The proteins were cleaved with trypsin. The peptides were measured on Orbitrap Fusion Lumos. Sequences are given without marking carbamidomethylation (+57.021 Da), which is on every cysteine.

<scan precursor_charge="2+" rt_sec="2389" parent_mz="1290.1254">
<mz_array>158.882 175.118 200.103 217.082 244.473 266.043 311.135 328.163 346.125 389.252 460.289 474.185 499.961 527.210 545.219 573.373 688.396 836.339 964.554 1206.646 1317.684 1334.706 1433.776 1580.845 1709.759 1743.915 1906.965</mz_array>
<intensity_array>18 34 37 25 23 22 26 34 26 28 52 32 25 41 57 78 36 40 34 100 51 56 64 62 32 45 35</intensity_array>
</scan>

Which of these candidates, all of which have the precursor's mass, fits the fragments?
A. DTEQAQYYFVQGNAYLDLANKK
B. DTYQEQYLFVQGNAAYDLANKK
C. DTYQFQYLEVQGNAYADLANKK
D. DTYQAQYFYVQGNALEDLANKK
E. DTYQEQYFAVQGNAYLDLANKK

DTEQAQYYFVQGNAYLDLANKK (A). Matched b and y ions: 16 for A, 5 for B, 5 for C, 5 for D and 9 for E.

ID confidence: very strong, 99%
Annotated peaks: 200.103 = internal QA, 217.082 = b2, 328.163 = internal QAQ, 346.125 = b3, 389.252 = y3, 460.289 = y4, 474.185 = b4, 527.210 = b5-18, 545.219 = b5, 573.373 = y5, 688.396 = y6, 836.339 = b7, 964.554 = y8, 1206.646 = y11, 1317.684 = y12-17, 1334.706 = y12, 1433.776 = y13, 1580.845 = y14, 1743.915 = y15, 1906.965 = y16